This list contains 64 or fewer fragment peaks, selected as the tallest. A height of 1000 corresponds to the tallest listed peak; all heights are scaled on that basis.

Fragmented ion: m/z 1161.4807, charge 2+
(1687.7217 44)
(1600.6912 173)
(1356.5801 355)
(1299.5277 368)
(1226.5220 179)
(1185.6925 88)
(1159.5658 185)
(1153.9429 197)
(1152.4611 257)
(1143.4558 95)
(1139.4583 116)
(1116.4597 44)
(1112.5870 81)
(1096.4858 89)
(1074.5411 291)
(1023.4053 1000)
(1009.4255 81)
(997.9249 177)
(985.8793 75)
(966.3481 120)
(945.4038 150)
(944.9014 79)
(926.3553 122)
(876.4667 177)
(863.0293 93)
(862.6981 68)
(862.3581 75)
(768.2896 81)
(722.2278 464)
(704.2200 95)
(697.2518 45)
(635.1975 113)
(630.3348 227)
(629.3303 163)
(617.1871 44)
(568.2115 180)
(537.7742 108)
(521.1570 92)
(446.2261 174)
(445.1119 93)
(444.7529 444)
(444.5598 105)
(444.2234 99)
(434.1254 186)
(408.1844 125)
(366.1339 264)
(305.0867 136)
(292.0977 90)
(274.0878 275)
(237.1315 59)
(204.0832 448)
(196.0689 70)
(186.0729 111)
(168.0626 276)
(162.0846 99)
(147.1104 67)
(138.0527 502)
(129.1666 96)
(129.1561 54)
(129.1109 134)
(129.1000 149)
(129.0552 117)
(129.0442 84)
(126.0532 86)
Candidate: [+57.0215]-SC[+57.0215]ESNSPFPVHPGTAEC[+57.0215]C[+57.0215]TK (85%)
Mods: carbamidomethylation on the N-terminus, carbamidomethylation on C2, carbamidomethylation on C17 and carbamidomethylation on C18
Formula: C94H144N28O35S3
Calculated monoisotopic mass: 2320.9511 Da
Intensity explained: 42%
Cleavages seen: 13 of 19
Measured neutral mass: 2320.947 Da
Fragment annotation:
(1687.7217 44) y15
(1600.6912 173) y14
(1356.5801 355) y12
(1299.5277 368) b11
(1226.5220 179) ?
(1185.6925 88) ?
(1159.5658 185) ?
(1153.9429 197) ?
(1152.4611 257) parent-H2O 2+
(1143.4558 95) ?
(1139.4583 116) ?
(1116.4597 44) ?
(1112.5870 81) ?
(1096.4858 89) ?
(1074.5411 291) ?
(1023.4053 1000) y9
(1009.4255 81) y18 2+
(997.9249 177) ?
(985.8793 75) ?
(966.3481 120) b8
(945.4038 150) y17 2+ iso1
(944.9014 79) y17 2+
(926.3553 122) y8
(876.4667 177) ?
(863.0293 93) ?
(862.6981 68) ?
(862.3581 75) ?
(768.2896 81) y6
(722.2278 464) b6
(704.2200 95) b6-H2O
(697.2518 45) y5
(635.1975 113) b5
(630.3348 227) ?
(629.3303 163) ?
(617.1871 44) b5-H2O
(568.2115 180) y4
(537.7742 108) ?
(521.1570 92) b4
(446.2261 174) ?
(445.1119 93) ?
(444.7529 444) ?
(444.5598 105) ?
(444.2234 99) ?
(434.1254 186) b3
(408.1844 125) y3
(366.1339 264) ?
(305.0867 136) b2
(292.0977 90) ?
(274.0878 275) ?
(237.1315 59) ?
(204.0832 448) ?
(196.0689 70) ?
(186.0729 111) ?
(168.0626 276) ?
(162.0846 99) ?
(147.1104 67) y1
(138.0527 502) ?
(129.1666 96) ?
(129.1561 54) ?
(129.1109 134) ?
(129.1000 149) y1-H2O
(129.0552 117) ?
(129.0442 84) ?
(126.0532 86) ?

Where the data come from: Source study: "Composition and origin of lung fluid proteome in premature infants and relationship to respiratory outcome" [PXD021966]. The origin of the sample is Homo sapiens. Peptides were generated by digestion with trypsin. The peptide ions were fragmented by HCD; the mass spectrometer was Q Exactive.